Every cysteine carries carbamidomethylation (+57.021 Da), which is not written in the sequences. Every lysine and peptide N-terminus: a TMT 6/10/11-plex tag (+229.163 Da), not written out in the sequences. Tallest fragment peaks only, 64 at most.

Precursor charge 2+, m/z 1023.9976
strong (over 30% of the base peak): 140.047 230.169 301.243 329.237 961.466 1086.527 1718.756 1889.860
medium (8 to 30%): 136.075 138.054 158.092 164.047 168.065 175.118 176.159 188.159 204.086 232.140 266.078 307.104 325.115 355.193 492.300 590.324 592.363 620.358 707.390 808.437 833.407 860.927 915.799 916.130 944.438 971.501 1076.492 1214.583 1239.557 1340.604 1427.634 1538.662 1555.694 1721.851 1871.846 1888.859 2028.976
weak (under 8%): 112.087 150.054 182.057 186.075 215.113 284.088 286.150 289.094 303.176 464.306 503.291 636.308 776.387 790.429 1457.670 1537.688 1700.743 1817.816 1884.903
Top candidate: VYQSTYDQGGESSLAGR
Reliability: 99%
Alternatives: none found
Mods: only the fixed ones
Formula: C84[13C]4H136N23[15N]O32
Error: -2.5 ppm
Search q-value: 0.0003
Protein match: Ubiquitin conjugation factor E4 A (NEMVEDRAFT_v1g240861, A7RUX2)
Location: 473-489
Precursor neutral mass: 2045.981 Da
Order not shown by the fragments: G10-E11, S13-L14
Assigned peaks: 230.169 [whole tag], 329.237 [b1], 961.466 [y10], 301.243 [a1], 1086.527 [b7], 1718.756 [y16], 492.300 [b2], 1427.634 [y14], 620.358 [b3], 590.324 [y6], 175.118 [y1], 944.438 [y10-NH3], 707.390 [b4], 808.437 [b5], 1076.492 [y11], 1340.604 [y13], 833.407 [y9], 1239.557 [y12], 592.363 [a3], 232.140 [y2], 971.501 [b6], 1214.583 [b8], 1555.694 [y15], 1538.662 [y15-NH3], 136.075 [immonium Y], 158.092 [y1-NH3], 112.087 [immonium R-NH3], 1457.670 [b11], 464.306 [a2], 790.429 [b5-H2O], 503.291 [y5], 303.176 [y3], 776.387 [y8], 1537.688 [y15-H2O], 1700.743 [y16-H2O], 286.150 [y3-NH3], 215.113 [y2-NH3]

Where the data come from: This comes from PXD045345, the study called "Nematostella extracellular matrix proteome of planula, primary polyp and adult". The biological material was derived from Nematostella vectensis. Sample conditions: material: decellularized mesoglea (extracellular matrix). Enzymatic digestion was performed using trypsin. Measured on Q Exactive.